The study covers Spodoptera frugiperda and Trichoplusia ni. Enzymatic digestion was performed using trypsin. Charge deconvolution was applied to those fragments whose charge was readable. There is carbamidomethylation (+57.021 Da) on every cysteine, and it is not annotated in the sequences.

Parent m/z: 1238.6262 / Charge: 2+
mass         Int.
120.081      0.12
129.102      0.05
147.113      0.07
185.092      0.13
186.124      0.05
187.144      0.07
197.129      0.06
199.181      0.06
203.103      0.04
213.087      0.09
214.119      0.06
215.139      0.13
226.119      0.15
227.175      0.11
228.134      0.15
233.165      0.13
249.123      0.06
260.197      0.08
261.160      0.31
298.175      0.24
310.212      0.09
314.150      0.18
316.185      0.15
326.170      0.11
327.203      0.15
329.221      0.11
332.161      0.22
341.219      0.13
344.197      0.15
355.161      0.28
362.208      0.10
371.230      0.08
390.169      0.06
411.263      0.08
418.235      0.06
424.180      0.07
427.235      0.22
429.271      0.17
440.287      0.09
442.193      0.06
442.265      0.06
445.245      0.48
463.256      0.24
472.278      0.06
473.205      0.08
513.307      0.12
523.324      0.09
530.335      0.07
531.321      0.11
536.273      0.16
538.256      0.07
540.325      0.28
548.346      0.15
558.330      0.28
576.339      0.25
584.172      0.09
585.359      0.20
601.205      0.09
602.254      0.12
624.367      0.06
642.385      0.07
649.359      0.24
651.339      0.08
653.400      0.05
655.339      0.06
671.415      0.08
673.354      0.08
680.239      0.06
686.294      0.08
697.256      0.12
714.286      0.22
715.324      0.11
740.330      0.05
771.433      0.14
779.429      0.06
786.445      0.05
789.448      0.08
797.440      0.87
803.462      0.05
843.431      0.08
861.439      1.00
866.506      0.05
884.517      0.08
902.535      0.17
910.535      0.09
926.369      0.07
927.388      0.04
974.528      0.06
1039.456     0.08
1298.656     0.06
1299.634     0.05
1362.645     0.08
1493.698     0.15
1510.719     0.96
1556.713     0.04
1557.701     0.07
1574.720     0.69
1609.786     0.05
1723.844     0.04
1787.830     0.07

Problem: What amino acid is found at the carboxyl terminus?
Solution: That is lysine (K).

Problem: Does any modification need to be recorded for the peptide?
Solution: Yes; oxidation on M18.

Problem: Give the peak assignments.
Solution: y1 (147.113); y2 (260.197); y4 (536.273); y5 (649.359); y7 (861.439); y8 (974.528); y11 (1362.645); y13 (1574.720); y15 (1787.830); b2 (261.160); b3 (362.208); b4 (463.256); b5 (576.339); b7 (803.462); b8 (902.535); y1-H2O (129.102); y3-H2O (371.230); y4-CH4SO (472.278); y5-CH4SO (585.359); y7-CH4SO (797.440); y7-H2O (843.431); y13-CH4SO (1510.719); y13-H2O (1556.713); y13-NH3 (1557.701); y14-CH4SO (1609.786); y15-CH4SO (1723.844); b3-H2O (344.197); b4-H2O (445.245); b5-H2O (558.330); b6-H2O (671.415); b7-NH3 (786.445); b8-H2O (884.517); a2 (233.165); a5 (548.346); int TTL-H2O (298.175); int TTL (316.185); int LPD (326.170); int LNV (327.203); int LLN (341.219); int LM[Oxidation]E (390.169); int TTLL (429.271); int LLNV (440.287); int TLLN (442.265); int PDLM[Oxidation] (473.205); int PDCNN (601.205); int PDLM[Oxidation]E (602.254); int PDCNNL (714.286); Imm-F (120.081)

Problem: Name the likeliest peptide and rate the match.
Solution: IFTTLLNVPDCNNLPDLM[Oxidation]ELK
Estimated confidence: 99%
Alternative assignments: -

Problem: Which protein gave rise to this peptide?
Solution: SFRICE_002289 (SFRICE_002289, A0A2H1WPJ2, Spodoptera frugiperda), residues 1561 to 1581; it is shared, with other genes numbering 1.